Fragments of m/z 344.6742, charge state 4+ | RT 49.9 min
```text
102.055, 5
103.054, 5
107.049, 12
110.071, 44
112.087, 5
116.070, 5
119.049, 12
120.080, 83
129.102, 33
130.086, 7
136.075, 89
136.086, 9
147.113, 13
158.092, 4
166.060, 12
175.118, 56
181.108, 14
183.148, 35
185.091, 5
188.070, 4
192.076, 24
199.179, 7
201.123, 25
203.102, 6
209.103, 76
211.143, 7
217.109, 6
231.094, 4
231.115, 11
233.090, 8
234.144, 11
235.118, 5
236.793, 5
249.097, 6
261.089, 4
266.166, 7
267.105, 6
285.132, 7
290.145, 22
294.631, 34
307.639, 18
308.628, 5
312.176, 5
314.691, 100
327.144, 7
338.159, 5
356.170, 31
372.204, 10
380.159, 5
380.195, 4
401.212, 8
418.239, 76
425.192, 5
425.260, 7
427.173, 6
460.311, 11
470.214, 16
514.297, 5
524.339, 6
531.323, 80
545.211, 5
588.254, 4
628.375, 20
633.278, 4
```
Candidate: AHFNYDPLKDR
Match confidence: very high
Molecular formula: C62H90N18O18
Monoisotopic mass: 1374.6680 Da
Error: -0.3 ppm
Cleavages seen: 9 of 10
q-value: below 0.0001
Precursor neutral mass: 1374.668 Da
Residues the ladder does not order: A1-H2
Fragment assignments:
```text
102.055, 5 <?>
103.054, 5 <?>
107.049, 12 <?>
110.071, 44 <Imm-H>
112.087, 5 <Imm-R-17>
116.070, 5 <?>
119.049, 12 <?>
120.080, 83 <Imm-F>
129.102, 33 <?>
130.086, 7 <?>
136.075, 89 <Imm-Y>
136.086, 9 <?>
147.113, 13 <?>
158.092, 4 <y(1)-17>
166.060, 12 <?>
175.118, 56 <y(1)>
181.108, 14 <a(2)>
183.148, 35 <PL-28 internal>
185.091, 5 <?>
188.070, 4 <?>
192.076, 24 <?>
199.179, 7 <?>
201.123, 25 <?>
203.102, 6 <?>
209.103, 76 <b(2)>
211.143, 7 <PL internal>
217.109, 6 <?>
231.094, 4 <?>
231.115, 11 <?>
233.090, 8 <?>
234.144, 11 <?>
235.118, 5 <?>
236.793, 5 <?>
249.097, 6 <?>
261.089, 4 <?>
266.166, 7 <y(4)(2+)>
267.105, 6 <?>
285.132, 7 <HF internal>
290.145, 22 <y(2)>
294.631, 34 <?>
307.639, 18 <?>
308.628, 5 <b(5)-17(2+)>
312.176, 5 <?>
314.691, 100 <y(5)(2+)>
327.144, 7 <?>
338.159, 5 <b(3)-18>
356.170, 31 <b(3)>
372.204, 10 <y(6)(2+)>
380.159, 5 <?>
380.195, 4 <?>
401.212, 8 <y(3)-17>
418.239, 76 <y(3)>
425.192, 5 <?>
425.260, 7 <?>
427.173, 6 <?>
460.311, 11 <?>
470.214, 16 <b(4)>
514.297, 5 <y(4)-17>
524.339, 6 <?>
531.323, 80 <y(4)>
545.211, 5 <?>
588.254, 4 <?>
628.375, 20 <y(5)>
633.278, 4 <b(5)>
```

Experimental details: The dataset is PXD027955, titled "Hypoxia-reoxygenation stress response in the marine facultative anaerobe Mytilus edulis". The sample was taken from Mytilus edulis. Cleavage enzyme: trypsin. Acquisition instrument: Q Exactive.